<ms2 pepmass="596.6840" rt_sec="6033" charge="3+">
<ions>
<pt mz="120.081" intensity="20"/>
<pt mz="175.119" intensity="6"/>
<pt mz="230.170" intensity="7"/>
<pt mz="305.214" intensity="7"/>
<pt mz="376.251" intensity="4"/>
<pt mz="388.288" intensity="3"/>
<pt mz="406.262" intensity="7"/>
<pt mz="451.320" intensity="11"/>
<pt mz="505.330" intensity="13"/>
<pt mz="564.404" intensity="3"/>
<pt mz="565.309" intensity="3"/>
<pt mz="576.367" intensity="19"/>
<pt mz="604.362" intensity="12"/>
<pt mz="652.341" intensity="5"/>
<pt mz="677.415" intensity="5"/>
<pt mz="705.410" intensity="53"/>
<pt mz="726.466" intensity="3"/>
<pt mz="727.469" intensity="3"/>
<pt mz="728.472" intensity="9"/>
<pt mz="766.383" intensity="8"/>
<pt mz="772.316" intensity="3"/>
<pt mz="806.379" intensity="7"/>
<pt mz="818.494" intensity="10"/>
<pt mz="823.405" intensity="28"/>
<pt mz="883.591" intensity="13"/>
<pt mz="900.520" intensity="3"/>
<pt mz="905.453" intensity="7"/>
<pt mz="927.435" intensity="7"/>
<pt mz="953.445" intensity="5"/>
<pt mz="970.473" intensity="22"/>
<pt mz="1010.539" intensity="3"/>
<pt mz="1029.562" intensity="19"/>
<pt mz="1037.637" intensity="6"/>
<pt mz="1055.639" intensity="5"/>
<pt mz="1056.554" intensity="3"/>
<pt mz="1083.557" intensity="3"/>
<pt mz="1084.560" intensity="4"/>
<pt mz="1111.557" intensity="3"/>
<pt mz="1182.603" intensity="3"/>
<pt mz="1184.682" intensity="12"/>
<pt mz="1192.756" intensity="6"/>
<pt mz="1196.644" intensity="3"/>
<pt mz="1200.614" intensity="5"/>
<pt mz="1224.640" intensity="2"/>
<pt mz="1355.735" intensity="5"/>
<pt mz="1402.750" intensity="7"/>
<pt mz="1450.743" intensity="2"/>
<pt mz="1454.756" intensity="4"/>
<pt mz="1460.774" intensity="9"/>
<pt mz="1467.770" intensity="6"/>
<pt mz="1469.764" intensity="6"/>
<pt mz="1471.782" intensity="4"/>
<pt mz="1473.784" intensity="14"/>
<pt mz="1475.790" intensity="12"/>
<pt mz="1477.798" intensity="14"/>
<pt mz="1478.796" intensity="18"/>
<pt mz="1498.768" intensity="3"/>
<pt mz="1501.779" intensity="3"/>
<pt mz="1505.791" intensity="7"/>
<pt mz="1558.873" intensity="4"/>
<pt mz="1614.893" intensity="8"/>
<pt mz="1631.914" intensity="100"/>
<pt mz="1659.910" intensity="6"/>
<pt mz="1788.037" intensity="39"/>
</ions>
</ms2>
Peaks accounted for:
intact tag	305.214
b1+	376.251
y1+	451.320
y2+	564.404
a3+	576.367
b3+	604.362
b6+	927.435
y7-H2O+	1037.637
y7+	1055.639
a8+	1083.557
a8+ isotope	1084.560
b8+	1111.557
y8+	1184.682
a9+	1196.644
b9+	1224.640
parent+	1788.037
Suggested sequence: [+304.2071]-ALDEGDIALLK[+304.2071], carrying a sodium ion in place of a proton (+21.982 Da) at an undetermined site (about even)

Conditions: Species sampled: Mus musculus. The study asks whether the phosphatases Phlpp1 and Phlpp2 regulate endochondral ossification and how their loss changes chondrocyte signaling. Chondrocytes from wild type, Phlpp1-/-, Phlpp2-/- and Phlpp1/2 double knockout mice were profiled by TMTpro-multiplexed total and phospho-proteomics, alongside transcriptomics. Digestion enzyme: trypsin. The mass spectrometer used for acquisition was Orbitrap Fusion Lumos.